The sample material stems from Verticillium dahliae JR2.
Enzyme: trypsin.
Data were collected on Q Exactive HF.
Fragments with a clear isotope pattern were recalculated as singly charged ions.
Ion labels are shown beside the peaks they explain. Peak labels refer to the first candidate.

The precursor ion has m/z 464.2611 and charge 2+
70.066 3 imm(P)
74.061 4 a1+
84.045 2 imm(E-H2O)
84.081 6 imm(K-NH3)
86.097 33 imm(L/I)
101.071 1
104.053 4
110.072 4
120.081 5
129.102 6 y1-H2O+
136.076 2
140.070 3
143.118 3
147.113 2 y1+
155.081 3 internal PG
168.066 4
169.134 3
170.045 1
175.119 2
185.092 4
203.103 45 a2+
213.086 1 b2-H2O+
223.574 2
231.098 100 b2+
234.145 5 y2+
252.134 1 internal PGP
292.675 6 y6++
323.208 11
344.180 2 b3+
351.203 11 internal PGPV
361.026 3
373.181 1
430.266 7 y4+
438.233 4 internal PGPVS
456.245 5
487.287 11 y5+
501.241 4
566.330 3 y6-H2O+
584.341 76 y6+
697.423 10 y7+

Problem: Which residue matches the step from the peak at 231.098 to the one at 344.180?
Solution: The separation is 113.082, consistent with leucine or isoleucine (L/I) at residue mass 113.084.

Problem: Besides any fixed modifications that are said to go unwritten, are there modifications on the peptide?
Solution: No modifications to list.

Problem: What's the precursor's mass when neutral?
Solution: Evaluating 2 × (m/z − 1.00728) gives 926.508 Da.

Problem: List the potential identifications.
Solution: TEIPGPVSK
Reliability: very strong

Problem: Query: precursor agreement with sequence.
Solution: Against the calculated m/z of 464.2609, the error is +0.4 ppm.